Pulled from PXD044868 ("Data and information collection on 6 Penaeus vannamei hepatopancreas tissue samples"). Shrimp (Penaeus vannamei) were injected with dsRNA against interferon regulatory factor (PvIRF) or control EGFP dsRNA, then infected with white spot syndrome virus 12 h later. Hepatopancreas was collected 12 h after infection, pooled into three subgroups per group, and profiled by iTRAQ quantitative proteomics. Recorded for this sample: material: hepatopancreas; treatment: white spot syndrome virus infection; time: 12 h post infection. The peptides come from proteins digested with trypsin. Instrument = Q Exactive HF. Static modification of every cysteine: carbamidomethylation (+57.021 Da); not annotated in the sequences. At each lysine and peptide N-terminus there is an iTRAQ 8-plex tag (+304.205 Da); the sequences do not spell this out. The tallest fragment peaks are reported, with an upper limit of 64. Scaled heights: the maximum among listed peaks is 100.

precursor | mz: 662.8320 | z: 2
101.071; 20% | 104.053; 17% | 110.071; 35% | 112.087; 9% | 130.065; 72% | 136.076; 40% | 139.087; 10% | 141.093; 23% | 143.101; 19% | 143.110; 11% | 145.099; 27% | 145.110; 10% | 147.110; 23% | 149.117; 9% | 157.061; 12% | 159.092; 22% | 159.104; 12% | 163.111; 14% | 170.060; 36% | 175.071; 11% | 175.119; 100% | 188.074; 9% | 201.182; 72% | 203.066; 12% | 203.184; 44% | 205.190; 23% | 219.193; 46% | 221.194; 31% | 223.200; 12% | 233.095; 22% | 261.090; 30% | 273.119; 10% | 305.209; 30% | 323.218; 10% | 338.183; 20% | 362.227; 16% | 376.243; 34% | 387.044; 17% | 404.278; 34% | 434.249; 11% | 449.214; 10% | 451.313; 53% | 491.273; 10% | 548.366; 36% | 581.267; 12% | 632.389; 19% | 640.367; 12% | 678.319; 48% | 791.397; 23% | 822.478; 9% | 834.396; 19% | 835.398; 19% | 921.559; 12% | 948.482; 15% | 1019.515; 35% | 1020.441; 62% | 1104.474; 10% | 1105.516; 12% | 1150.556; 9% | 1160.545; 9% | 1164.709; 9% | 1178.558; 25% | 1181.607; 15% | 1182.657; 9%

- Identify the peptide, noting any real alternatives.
  1. GEGWGMIDR (0.95)

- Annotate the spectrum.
  y1 (175.119), y7 (834.396), b1 (362.227), b2 (491.273), b5 (791.397), b8 (1150.556), y2-NH3 (273.119), imm M (104.053), imm R-NH3 (112.087), imm W (159.092), y7 13C (835.398)

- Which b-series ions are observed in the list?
  b1, b2, b5 and b8.